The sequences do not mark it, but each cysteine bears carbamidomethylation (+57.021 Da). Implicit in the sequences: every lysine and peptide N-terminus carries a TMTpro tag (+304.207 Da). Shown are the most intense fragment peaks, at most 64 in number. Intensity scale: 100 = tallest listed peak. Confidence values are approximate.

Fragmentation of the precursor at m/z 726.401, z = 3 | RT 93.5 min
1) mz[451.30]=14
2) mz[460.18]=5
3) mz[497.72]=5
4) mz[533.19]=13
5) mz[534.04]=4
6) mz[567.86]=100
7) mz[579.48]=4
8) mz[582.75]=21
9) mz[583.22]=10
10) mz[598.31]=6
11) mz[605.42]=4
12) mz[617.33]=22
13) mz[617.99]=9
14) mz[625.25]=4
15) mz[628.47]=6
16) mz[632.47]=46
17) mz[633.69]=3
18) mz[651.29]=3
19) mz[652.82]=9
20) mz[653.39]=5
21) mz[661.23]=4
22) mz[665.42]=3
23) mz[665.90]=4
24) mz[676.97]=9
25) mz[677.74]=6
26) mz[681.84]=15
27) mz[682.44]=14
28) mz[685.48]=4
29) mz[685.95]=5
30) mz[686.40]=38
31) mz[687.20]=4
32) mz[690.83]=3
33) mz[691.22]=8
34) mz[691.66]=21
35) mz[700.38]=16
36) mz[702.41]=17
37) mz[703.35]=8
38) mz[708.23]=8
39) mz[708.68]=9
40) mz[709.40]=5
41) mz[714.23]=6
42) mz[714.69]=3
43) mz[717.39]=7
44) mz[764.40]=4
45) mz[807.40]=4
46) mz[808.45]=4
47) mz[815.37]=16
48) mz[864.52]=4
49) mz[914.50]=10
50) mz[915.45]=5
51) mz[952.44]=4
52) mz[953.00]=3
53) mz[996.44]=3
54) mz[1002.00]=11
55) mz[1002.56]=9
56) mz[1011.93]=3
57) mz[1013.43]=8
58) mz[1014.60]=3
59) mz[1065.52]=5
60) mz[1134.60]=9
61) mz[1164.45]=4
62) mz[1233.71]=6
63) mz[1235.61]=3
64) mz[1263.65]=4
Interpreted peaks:
582.75 b9 2+
632.47 b10 2+
661.23 b4
681.84 b11 2+
702.41 y6
703.35 y6 isotope
815.37 y7
914.50 y8
915.45 y8 isotope
952.44 b16 2+
1002.00 b17 2+
1013.43 y9
1014.60 y9 isotope
1065.52 b8
1164.45 b9
1263.65 b10
Peptide call: N[+0.9840]GALFGEAVVVINQDAVR 0.80
Observed mass: 2176.181 Da

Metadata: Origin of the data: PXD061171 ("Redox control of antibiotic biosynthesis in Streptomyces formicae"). Origin (species): Streptomyces formicae. The sample: material: whole-cell biomass; medium: SFM agar; time: 5 days growth. Digestion enzyme: trypsin. The instrument was Orbitrap Eclipse, and the fragmentation method was CID. MS2 resolution: low (0.5 m/z tolerance).